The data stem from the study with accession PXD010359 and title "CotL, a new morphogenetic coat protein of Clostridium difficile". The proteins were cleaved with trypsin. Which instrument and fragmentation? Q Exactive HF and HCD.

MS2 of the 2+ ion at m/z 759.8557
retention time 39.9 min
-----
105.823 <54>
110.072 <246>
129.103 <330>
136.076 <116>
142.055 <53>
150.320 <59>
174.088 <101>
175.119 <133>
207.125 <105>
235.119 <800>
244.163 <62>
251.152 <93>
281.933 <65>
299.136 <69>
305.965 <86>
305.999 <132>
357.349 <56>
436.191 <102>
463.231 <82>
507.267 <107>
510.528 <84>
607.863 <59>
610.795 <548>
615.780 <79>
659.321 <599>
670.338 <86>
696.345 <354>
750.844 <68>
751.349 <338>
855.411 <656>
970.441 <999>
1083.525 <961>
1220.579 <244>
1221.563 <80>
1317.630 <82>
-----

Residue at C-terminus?
R, that is, arginine.

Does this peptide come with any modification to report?
None to report.

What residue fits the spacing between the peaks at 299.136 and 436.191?
A residue mass of 137.059, that of histidine (H), matches the observed gap of 137.055.

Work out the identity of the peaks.
y(1) +R: 175.12
y(5): 507.27
y(6) +Y: 670.34
y(8) +GQ: 855.41
y(9) +D: 970.44
y(10) +L: 1083.53
y(11) +H: 1220.58
y(11)++: 610.80
y(12) +P: 1317.63
y(12)++: 659.32
b(3) +NSP: 299.14
b(4) +H: 436.19
a(2): 174.09
precursor-NH3++: 751.35
int PH-CO: 207.13
int PH: 235.12
int HL: 251.15
int PHLD: 463.23
H immonium: 110.07
Y immonium: 136.08

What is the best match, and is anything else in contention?
NSPHLDGQYAGFGR
Assignment confidence: secure, 99%